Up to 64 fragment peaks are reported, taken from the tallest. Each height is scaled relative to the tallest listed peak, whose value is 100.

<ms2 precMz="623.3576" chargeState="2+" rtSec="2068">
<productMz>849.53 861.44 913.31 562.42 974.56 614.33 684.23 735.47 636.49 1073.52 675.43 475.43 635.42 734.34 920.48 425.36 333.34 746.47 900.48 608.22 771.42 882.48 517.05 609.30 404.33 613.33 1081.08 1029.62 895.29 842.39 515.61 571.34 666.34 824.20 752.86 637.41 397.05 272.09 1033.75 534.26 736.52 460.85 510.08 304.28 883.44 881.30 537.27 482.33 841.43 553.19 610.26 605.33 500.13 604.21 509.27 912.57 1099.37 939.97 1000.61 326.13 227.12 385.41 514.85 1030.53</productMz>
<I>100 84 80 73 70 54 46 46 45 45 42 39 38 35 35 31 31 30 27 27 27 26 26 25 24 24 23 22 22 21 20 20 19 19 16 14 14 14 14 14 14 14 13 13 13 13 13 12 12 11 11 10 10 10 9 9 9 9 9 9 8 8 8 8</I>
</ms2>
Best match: TAVLDALSAASVK [0.99]
PTMs: none; Chemical formula: C54H96N14O19; Error: +2.4 ppm; Matched intensity: 46%; Bonds covered: 10 of 12; Organism: Anaerotignum neopropionicum; Order not shown by the fragments: T1-A2, V12-K13
Marked peaks: b3+ = 272.09, y3+ = 333.34, b4+ = 385.41, y4+ = 404.33, y5+ = 475.43, b5-H2O+ = 482.33, b5+ = 500.13, y6+ = 562.42, b6+ = 571.34, p-H2O++ = 614.33, b7-H2O+ = 666.34, y7+ = 675.43, b7+ = 684.23, y8+ = 746.47, b8+ = 771.42, b9+ = 842.39, y9+ = 861.44, b10+ = 913.31, y10+ = 974.56, b11+ = 1000.61, y11+ = 1073.52

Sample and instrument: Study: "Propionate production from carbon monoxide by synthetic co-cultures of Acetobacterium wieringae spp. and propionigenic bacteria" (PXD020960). Species listed for the study: Acetobacterium wieringae and Anaerotignum neopropionicum DSM 3847. The enzyme used for digestion was trypsin. The spectra come from LTQ Orbitrap, and fragmentation was by CID. Fragment m/z values are accurate only to about 0.5.